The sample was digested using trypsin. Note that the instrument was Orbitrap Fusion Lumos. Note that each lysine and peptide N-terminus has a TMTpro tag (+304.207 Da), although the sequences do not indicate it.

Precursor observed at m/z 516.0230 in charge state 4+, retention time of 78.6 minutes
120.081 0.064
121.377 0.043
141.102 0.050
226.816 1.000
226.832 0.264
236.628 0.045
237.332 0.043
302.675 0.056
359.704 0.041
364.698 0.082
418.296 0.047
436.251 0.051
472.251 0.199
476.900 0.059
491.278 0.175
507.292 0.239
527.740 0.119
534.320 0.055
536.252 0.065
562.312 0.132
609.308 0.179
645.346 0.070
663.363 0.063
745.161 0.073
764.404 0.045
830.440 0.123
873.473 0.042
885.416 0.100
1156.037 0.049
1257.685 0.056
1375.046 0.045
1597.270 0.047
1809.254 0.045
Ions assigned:
472.251  y4
609.308  y5
491.278  b2
562.312  b3
527.740  y8-NH3++
885.416  y7
645.346  b4-H2O
536.252  y8++
120.081  imm. F
663.363  b4
534.320  a3
236.628  y4++
764.404  b5
First choice: EGATTLLWFEHPAER (confidence 0.99)
PTMs: only the fixed ones
Molecular formula: C88[13C]7H142N22[15N]2O27
Monoisotopic mass: 2060.0652 Da
Error: -1.1 ppm
Intensity explained: 35%
Cleavages seen: 8 of 14
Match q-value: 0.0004
Order taken from the database: E1-G2, F9-E10, P12-R15